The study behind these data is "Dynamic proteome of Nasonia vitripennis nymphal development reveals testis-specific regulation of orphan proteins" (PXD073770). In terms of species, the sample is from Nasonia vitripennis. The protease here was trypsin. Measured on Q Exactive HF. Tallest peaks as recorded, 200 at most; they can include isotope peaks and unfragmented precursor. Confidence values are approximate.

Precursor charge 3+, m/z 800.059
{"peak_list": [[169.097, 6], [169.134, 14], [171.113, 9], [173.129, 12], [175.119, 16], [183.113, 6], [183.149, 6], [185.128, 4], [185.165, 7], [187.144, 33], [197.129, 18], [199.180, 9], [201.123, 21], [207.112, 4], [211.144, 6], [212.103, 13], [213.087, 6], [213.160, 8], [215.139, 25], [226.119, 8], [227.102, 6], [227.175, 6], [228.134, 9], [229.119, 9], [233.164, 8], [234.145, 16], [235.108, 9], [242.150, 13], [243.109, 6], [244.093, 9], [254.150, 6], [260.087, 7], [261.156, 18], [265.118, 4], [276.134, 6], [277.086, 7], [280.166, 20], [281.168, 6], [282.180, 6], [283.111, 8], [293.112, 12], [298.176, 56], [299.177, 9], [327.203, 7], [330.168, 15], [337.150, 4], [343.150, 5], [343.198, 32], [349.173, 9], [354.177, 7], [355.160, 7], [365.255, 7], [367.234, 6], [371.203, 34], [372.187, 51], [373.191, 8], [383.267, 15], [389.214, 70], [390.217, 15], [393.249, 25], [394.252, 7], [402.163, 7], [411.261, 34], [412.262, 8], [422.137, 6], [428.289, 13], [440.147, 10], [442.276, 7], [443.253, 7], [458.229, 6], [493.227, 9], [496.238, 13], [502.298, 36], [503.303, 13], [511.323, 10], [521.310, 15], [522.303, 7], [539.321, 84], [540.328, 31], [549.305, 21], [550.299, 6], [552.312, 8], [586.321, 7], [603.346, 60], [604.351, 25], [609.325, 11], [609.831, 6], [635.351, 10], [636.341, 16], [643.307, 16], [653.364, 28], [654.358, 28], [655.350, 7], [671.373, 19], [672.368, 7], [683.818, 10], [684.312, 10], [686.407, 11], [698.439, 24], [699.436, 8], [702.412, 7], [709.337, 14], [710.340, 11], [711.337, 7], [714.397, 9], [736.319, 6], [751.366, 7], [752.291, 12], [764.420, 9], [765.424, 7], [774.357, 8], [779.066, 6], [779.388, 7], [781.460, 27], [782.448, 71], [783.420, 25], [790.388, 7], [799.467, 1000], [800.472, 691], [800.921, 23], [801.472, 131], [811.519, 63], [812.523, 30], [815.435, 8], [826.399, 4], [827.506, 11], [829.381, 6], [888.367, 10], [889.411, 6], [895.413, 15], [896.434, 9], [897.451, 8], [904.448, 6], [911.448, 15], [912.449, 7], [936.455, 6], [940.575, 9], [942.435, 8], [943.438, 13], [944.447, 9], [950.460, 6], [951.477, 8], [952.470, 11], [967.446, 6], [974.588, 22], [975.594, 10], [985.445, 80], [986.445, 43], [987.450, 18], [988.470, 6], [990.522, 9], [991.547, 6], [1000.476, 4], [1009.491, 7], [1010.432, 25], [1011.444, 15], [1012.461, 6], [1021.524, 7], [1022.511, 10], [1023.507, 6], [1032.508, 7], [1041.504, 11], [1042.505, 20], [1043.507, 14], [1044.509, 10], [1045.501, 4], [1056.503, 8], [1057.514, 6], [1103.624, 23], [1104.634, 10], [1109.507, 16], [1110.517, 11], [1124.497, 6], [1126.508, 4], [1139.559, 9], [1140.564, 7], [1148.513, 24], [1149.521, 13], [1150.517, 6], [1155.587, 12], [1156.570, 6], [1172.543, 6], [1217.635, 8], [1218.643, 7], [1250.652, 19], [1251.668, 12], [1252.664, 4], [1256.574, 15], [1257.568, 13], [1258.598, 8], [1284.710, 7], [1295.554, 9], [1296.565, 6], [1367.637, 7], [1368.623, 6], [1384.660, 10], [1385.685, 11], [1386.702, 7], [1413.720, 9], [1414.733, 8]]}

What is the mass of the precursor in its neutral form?
2397.155 Da, the result of (m/z minus 1.00728) times 3.

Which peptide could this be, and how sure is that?
FIRLPAIYEM(+15.99)YPNMFFDSK (very high)

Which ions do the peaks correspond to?
a2 = 233.16 | y2 = 234.15 | b2 = 261.16 | internal LPA = 282.18 | y3 = 349.17 | internal YEM(+15.99)-H2O = 422.14 | internal YEM(+15.99) = 440.15 | y8^2 = 493.23 | y4 = 496.24 | b9^2 = 552.31 | y5 = 643.31 | b6 = 698.44 | b6 M+1 = 699.44 | y6 = 774.36 | b7 = 811.52 | b7 M+1 = 812.52 | b15-NH3^2 = 943.44 | y8-H2O = 967.45 | b8 = 974.59 | b8 M+1 = 975.59 | y8 = 985.45 | y8 M+1 = 986.45 | y8 M+2 = 987.45 | b9 = 1103.62 | b9 M+1 = 1104.63 | y9 = 1148.51 | y9 M+1 = 1149.52 | y9 M+2 = 1150.52 | b10 = 1250.65 | y10 = 1295.55 | y10 M+1 = 1296.57 | b11 = 1413.72 | b11 M+1 = 1414.73